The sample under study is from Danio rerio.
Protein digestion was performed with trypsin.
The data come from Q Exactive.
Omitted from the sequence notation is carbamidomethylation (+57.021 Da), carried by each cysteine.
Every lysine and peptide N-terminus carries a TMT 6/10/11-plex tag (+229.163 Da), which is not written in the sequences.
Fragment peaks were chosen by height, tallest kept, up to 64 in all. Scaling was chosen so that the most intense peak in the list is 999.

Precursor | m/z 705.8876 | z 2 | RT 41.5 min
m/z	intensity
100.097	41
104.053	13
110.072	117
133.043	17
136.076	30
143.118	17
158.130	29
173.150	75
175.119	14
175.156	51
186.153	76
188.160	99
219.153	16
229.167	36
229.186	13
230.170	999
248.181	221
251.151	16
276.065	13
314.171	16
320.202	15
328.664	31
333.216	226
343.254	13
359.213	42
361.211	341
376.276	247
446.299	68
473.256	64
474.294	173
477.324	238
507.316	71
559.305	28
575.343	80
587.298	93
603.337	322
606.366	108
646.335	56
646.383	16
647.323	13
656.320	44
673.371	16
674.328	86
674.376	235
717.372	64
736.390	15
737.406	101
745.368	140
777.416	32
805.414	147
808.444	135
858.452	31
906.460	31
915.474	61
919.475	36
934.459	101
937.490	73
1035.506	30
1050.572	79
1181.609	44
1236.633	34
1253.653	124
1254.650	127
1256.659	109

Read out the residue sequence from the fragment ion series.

For the precursor at m/z 705.8876 in charge state 2+, the neutral mass is 1409.761 Da.

y ladder as read from the C-terminus, with water plus a proton (19.018) as the base:
y1 376.276: +357.258 = K(+229.16)
y2 477.324: +101.048 = T
y3 606.366: +129.042 = E
y4 737.406: +131.040 = M
y5 808.444: +71.038 = A
y6 937.490: +129.046 = E
y7 1050.572: +113.082 = L/I
Last y ion to whole peptide (MH+): 360.20 = M with the terminal +229.16

b-ion ladder, read starting at the N-terminus, from a single proton (1.007):
b1 361.211: +360.204 = M with the terminal +229.16
b2 474.294: +113.083 = L/I
b3 603.337: +129.043 = E
b4 674.376: +71.039 = A
b5 805.414: +131.038 = M
b6 934.459: +129.045 = E
b7 1035.506: +101.047 = T
MH+ - H2O - last b ion: 357.25 = K(+229.16)

Peptide match MLEAMETK; calc. mass 1409.766 Da. The masses do not tell L from I, so that choice is not read from the ladders.

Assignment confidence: 99%
Peak identities: 376.28: y1, 477.32: y2, 606.37: y3, 737.41: y4, 808.44: y5, 937.49: y6, 1050.57: y7, 361.21: b1, 474.29: b2, 603.34: b3, 674.38: b4, 805.41: b5, 934.46: b6, 1035.51: b7, 919.48: y6-H2O, 333.22: a1, 446.30: a2, 575.34: a3, 646.38: a4, 777.42: a5, 906.46: a6, 314.17: int. LEA, 104.05: M immonium, 230.17: cleaved tag